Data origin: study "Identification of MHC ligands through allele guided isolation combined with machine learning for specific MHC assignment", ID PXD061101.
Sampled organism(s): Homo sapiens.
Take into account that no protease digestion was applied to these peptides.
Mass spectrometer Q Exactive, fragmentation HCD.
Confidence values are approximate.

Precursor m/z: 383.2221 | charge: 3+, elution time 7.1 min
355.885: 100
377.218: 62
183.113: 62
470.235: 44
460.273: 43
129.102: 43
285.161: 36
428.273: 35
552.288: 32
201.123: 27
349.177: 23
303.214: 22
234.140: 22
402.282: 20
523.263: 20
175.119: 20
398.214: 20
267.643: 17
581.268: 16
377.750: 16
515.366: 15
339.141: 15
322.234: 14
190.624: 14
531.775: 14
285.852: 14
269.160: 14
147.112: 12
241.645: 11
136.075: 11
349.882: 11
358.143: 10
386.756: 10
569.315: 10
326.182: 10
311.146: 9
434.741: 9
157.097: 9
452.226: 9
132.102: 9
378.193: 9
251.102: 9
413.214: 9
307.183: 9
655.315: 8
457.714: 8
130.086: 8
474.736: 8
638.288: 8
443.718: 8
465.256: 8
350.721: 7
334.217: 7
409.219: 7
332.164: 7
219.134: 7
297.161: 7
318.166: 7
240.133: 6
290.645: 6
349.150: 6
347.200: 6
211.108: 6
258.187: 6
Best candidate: EVM[Oxidation]EKLVKR - very high
PTMs: oxidation on M3
Calculated mass: 1146.6431 Da
Precursor mass error: +1.2 ppm
Share of listed intensity explained: 29%
Backbone bonds with an ion: 7 of 8
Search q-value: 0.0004
Protein match: Zinc finger and BTB domain-containing protein 40 (ZBTB40, Q9NUA8)
Measured neutral mass: 1146.644 Da
Residues whose order the peaks leave open: E1-V2
Annotation: 175.119 is y1 | 303.214 is y2 | 402.282 is y3 | 515.366 is y4 | 258.187 is y4++ | 322.234 is y5++ | 386.756 is y6++ | 460.273 is y7++ | 307.183 is y7+++ | 377.750 is y6-H2O++ | 428.273 is y7-CH4SO++ | 211.108 is b2-H2O | 358.143 is b3-H2O | 201.123 is a2 | 377.218 is p-H2O+++
Another precursor seems to contribute: SPRGPGQGSGHL [z=3] - 132.102 is y1 | 269.160 is y2 | 326.182 is y3 | 398.214 is b4 | 413.214 is y4 | 470.235 is y5 | 552.288 is b6 | 655.315 is y7